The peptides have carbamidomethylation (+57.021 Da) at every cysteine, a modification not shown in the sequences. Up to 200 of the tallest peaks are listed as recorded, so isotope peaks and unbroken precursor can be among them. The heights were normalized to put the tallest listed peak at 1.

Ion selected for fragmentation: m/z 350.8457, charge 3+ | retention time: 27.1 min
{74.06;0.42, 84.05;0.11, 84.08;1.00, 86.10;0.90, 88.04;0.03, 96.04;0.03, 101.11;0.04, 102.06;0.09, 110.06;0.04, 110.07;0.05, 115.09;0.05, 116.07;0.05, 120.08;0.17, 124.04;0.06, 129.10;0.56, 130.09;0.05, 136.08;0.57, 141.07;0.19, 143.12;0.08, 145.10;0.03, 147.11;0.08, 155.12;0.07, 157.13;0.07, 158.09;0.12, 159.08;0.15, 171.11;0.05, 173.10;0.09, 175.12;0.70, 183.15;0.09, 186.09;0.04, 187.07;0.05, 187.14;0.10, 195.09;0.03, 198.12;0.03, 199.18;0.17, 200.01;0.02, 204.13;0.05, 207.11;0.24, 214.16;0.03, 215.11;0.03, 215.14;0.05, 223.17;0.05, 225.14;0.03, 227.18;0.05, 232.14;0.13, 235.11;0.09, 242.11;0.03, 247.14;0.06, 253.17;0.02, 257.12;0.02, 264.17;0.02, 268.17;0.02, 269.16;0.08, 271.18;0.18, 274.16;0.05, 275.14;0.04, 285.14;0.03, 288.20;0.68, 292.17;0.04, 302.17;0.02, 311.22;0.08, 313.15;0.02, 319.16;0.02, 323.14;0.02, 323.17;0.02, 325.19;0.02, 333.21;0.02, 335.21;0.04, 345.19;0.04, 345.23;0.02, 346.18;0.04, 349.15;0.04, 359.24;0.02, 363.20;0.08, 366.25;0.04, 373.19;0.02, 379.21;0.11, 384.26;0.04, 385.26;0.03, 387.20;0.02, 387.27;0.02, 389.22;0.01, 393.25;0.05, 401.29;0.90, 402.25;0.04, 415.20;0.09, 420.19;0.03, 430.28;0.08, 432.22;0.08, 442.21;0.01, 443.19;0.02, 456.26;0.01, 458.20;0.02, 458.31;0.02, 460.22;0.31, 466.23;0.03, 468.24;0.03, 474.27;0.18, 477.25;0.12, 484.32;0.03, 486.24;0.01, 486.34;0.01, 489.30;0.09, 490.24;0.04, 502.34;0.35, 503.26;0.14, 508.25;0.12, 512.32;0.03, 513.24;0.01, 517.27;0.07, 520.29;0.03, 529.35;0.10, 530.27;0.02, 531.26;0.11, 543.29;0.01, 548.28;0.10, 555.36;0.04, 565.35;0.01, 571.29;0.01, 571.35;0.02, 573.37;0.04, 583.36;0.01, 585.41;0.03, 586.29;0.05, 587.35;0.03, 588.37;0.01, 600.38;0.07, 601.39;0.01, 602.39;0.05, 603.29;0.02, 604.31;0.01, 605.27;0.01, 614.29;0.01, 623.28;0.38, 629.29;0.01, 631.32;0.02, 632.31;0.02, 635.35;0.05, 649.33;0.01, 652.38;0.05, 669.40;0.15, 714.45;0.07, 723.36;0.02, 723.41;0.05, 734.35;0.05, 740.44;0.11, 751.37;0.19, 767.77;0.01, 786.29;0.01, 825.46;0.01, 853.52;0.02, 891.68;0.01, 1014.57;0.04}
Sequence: GEIKDEFGR
Match confidence: 0.99
Other possibilities: none
PTMs: none
Theoretical neutral mass: 1049.5142 Da
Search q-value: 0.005
Protein: Urocanate reductase (FUT82_04145, A0A0B7GRK1)
Residues: 499-507
Residues the ladder does not order: G1-E2
Peak annotations: 84.05: imm. E-H2O, 84.08: imm. K-NH3, 86.10: imm. L/I, 88.04: imm. D, 101.11: imm. K, 102.06: imm. E, 120.08: imm. F, 158.09: y1-NH3, 159.08: a2, 175.12: y1, 187.07: b2, 215.11: y2-NH3, 232.14: y2, 379.21: y3, 490.24: y4-H2O, 508.25: y4, 605.27: y5-H2O, 623.28: y5, 734.35: y6-NH3, 751.37: y6
Probable co-eluting peptide: KYANATLLR, 3+, precursor 350.54. Ions: 288.20: y2, 292.17: b2, 363.20: b3, 401.29: y3, 477.25: b4, 502.34: y4, 548.28: b5, 573.37: y5, 649.33: b6

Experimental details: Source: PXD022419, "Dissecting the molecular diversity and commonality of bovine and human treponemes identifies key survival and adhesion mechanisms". Experimental condition: organism: Treponema phagedenis; material: cell pellet. Enzyme used for proteolysis: trypsin. The instrument was Q Exactive.